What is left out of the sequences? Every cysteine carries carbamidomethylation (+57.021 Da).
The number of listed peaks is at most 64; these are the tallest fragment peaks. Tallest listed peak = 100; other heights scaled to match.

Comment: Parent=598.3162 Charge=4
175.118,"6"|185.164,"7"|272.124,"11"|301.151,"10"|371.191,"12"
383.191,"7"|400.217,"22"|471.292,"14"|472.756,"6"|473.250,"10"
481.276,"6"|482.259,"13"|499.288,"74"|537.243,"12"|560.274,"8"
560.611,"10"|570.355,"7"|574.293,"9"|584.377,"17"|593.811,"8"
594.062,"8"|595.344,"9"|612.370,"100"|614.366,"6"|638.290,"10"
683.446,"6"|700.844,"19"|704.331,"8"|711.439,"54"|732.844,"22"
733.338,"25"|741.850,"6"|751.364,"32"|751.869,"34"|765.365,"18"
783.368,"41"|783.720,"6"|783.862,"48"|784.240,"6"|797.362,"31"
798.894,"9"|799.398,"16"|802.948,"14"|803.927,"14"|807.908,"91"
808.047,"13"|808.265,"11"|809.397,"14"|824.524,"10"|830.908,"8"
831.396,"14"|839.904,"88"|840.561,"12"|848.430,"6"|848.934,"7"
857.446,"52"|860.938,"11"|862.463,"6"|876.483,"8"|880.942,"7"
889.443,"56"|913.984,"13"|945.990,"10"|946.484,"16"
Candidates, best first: unassigned

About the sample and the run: The sample analysed here came from Mus musculus. Recorded for this sample: material: tibialis anterior muscle (pooled); extract: diGly (K-ε-GG) ubiquitin remnant peptide enrichment. Proteolysis: trypsin. Instrument used: Orbitrap Fusion Lumos. Fragmentation used: HCD.